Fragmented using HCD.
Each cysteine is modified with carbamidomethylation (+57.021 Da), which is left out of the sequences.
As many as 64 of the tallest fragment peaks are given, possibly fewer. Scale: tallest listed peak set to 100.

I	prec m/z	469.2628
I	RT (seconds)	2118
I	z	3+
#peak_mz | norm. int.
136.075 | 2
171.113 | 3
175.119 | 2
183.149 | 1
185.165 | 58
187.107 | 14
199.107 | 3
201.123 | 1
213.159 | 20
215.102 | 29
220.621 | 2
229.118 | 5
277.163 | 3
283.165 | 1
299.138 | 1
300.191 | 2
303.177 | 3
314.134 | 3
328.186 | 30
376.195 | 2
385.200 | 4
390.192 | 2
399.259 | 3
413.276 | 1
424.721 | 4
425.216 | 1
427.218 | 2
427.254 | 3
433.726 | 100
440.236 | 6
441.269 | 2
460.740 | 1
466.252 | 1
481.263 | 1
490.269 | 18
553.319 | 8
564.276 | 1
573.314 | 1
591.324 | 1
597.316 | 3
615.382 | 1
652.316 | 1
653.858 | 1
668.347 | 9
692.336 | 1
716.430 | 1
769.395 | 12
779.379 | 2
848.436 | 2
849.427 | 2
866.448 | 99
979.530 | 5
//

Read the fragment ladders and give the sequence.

With a charge of 3+, the precursor at m/z 469.2628 amounts to 1404.767 Da as a neutral molecule.

y ladder as read from the C-terminus, with water plus a proton (19.018) as the base:
y1 175.119: +156.101 = R
y2 303.177: +128.058 = Q
y3 440.236: +137.059 = H
y4 553.319: +113.083 = L/I
y5 668.347: +115.028 = D
y6 769.395: +101.048 = T
y7 866.448: +97.053 = P
y8 979.530: +113.082 = L/I
How far from the last y ion to MH+? 426.24 = a gap, left open

Start at 1.007 (a proton) and follow the b series from the N-terminus:
b2 213.159: +212.152 = possibly L/I + V (order not shown)
b3 328.186: +115.027 = D
b4 427.254: +99.068 = V

These singly charged ions give only part of the sequence: (212.152 Da)DVLPTDLHQR. L = Leu or Ile.

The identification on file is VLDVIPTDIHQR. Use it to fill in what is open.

VL accounts for the 212.152 gap (calc. 212.152).
Whole peptide: calculated 1404.773 Da, measured 1404.767.

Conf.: 99%
Interpreted peaks: internal PT-CO = 171.113, y1 = 175.119, a2 = 185.165, internal DV-CO = 187.107, internal PT = 199.107, internal LD-CO = 201.123, b2 = 213.159, internal DV = 215.102, y3 2+ = 220.621, internal LD = 229.118, y4 2+ = 277.163, a3 = 300.191, y2 = 303.177, internal PTD = 314.134, b3 = 328.186, y6-H2O 2+ = 376.195, y6 2+ = 385.200, a4 = 399.259, y7-H2O 2+ = 424.721, y7-NH3 2+ = 425.216, internal IPTD = 427.218, b4 = 427.254, y7 2+ = 433.726, y3 = 440.236, internal LDVI = 441.269, y8-H2O 2+ = 481.263, y8 2+ = 490.269, y4 = 553.319, internal PTDIH = 564.276, y10 2+ = 597.316, y11 2+ = 653.858, y5 = 668.347, internal PTDIHQ = 692.336, y6 = 769.395, y7-H2O = 848.436, y7-NH3 = 849.427, y7 = 866.448, y8 = 979.530